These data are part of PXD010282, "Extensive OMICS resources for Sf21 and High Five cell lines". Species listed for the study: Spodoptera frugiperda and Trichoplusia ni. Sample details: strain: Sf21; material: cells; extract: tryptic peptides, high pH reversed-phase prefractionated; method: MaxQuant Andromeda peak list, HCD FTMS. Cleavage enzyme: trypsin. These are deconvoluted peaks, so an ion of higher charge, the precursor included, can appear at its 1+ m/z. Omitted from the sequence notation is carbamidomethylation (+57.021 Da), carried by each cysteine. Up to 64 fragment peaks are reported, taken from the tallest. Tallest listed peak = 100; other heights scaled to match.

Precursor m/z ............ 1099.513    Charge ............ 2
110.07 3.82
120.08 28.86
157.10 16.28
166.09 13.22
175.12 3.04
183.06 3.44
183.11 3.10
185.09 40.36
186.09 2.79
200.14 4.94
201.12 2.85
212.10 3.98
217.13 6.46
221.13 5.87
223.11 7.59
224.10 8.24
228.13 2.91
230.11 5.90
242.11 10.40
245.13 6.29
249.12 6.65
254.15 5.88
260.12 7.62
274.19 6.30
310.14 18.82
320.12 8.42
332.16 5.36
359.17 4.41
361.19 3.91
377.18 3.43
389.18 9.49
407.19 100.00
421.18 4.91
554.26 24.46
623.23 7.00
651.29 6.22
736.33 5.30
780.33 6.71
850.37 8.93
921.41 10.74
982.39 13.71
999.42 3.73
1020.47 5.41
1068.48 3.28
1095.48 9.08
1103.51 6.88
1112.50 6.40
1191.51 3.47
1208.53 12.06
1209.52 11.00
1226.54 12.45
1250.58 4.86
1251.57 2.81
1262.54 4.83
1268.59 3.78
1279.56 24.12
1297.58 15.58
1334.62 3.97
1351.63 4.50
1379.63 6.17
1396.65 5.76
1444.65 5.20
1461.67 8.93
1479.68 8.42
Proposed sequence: QTFPGHESDINAVTFFPSGF
Confidence: 0.99
Other possibilities: nothing close
Monoisotopic mass: 2197.0116 Da | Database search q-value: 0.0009 | Observed mass: 2197.011 Da | Termini: one end was not made by the enzyme | Order not shown by the fragments: Q1-T2, P4-D9, T14-F15
Peak annotations:
ion	m/z
immonium H	110.07
immonium F	120.08
int(PS-CO)	157.10
y1	166.09
int(VT-H2O)	183.11
int(PS)	185.09
int(NA)	186.09
int(IN-CO)	200.14
int(VT)	201.12
b2-H2O	212.10
int(FP-CO)	217.13
int(TF-CO)	221.13
y2	223.11
int(PSG-H2O)	224.10
int(IN)	228.13
b2	230.11
int(PSG)	242.11
int(FP)	245.13
int(TF)	249.12
y3	310.14
int(FPS)	332.16
b3-H2O	359.17
b3	377.18
y4-H2O	389.18
y4	407.19
int(PGHE)	421.18
y5	554.26
b6-NH3	651.29
b7-NH3	780.33
b9-NH3	982.39
b9	999.42
b10-NH3	1095.48
b10	1112.50
b11-H2O	1208.53
b11-NH3	1209.52
b11	1226.54
b12-H2O	1279.56
b12	1297.58
b13-NH3	1379.63
b13	1396.65
b14-H2O	1479.68